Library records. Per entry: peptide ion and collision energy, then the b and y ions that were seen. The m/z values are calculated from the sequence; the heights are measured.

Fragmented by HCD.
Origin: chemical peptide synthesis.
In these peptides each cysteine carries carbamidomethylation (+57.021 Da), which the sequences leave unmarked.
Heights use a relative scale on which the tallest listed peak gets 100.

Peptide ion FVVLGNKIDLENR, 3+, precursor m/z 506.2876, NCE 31
175.119 7 y1
247.144 43 b2
289.162 11 y2
346.213 9 b3
418.204 4 y3
444.251 7 y7++
501.272 6 y8++
529.783 43 y9++
531.289 13 y4
586.325 59 y10++
635.859 100 y11++
646.315 28 y5
685.394 12 y12++
759.400 24 y6
887.495 5 y7
1001.537 2 y8
1058.559 9 y9

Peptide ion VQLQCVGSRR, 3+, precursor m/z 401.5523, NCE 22
228.134 15 b2
341.218 1 b3
367.690 3 y6++
431.719 12 y7++
488.261 100 y8++
552.291 32 y9++

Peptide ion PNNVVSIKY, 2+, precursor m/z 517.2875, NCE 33
182.081 32 y1
212.103 69 b2
310.176 100 y2
326.146 85 b3
423.260 10 y3
425.214 86 b4
510.292 37 y4
524.283 34 b5
609.361 41 y5
611.315 30 b6
708.429 9 y6
724.399 6 b7
822.472 26 y7
936.515 41 y8

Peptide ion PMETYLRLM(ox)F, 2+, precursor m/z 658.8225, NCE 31
166.086 3 y1
229.101 77 b2
313.122 6 y2
358.143 46 b3
426.206 5 y3
446.223 4 b7++
459.191 13 b4
502.765 6 b8++
576.283 15 b9++
582.307 18 y4
610.296 2 y9++
622.254 5 b5
695.391 28 y5
735.338 2 b6
858.454 34 y6
891.439 7 b7
959.502 59 y7
1004.523 6 b8
1088.544 100 y8
1219.585 50 y9

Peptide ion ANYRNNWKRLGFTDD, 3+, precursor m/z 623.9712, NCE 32
134.045 52 y1
186.087 14 b2
249.072 55 y2
350.119 12 y3
460.212 4 b7++
602.310 27 b9++
619.295 7 b5
658.852 5 b10++
687.363 25 b11++
733.338 27 b6
760.897 50 b12++
811.421 34 b13++
823.394 16 y7
842.913 25 y13++
868.934 100 b14++
899.935 18 y14++
919.417 12 b7
951.489 16 y8